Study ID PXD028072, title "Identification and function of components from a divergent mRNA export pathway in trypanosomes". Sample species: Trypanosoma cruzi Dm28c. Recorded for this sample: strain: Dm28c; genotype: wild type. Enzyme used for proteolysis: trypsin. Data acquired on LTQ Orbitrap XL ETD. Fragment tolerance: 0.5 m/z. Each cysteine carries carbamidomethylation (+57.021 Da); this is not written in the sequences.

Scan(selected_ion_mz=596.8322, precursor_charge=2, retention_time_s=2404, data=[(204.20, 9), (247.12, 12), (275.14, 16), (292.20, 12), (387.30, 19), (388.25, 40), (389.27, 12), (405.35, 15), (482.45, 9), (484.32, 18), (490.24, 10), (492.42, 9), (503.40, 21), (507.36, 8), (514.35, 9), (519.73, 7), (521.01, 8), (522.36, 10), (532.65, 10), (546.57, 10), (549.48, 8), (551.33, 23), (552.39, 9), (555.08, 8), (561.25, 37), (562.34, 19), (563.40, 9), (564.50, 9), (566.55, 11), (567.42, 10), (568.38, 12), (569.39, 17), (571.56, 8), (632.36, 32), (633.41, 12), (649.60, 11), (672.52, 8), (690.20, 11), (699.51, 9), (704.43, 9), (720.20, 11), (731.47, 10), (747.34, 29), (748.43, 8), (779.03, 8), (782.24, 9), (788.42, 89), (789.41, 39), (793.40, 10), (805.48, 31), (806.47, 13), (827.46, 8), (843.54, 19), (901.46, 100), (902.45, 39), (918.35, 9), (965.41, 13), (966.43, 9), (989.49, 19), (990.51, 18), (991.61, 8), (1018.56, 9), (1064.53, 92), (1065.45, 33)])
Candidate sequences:
  KYLGVEDLAGK 0.99
Calculated mass: 1191.6499 Da
Matched intensity: 60%
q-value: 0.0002
Protein's organism: Trypanosoma cruzi
Assigned peaks:
204.20: y2
388.25: y4
503.40: y5
632.36: y6
731.47: y7
788.42: y8
901.46: y9
1064.53: y10
292.20: b2
405.35: b3
561.25: b5
805.48: b7
918.35: b8
989.49: b9
387.30: b3-18
1018.56: a10
275.14: y3 or b2-17
389.27: y4 iso1
633.41: y6 iso1
789.41: y8 iso1
806.47: b7 iso1
902.45: y9 iso1
1065.45: y10 iso1